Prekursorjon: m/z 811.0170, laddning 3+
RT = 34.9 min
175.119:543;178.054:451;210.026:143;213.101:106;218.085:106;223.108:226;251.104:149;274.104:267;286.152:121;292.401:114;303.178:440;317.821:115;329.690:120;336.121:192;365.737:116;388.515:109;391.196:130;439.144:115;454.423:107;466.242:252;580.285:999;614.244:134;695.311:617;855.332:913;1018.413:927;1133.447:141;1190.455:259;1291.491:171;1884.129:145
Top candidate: QKNYLASYGDTGDYC[+57.0215]DNYQR - almost certain
Modifications: carbamidomethylation on C15; Matched intensity: 64%; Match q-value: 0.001; Observed mass: 2430.029 Da
Assignments:
ion	m/z
y1	175.119
SY-CO internal	223.108
SY internal	251.104
GDT internal	274.104
y2-NH3	286.152
y2	303.178
YGD internal	336.121
NYL internal	391.196
y3	466.242
y4	580.285
y5	695.311
y7	1018.413
y9	1190.455
y10	1291.491

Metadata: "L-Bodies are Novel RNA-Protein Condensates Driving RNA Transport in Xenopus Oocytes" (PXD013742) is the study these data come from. Organism: Xenopus laevis. Experimental condition: material: oocyte lysate, cross-linked, size-exclusion void-volume fractions; time: stage II oocyte. Enzymatic digestion was performed using trypsin. Tandem mass spectra were obtained on Q Exactive.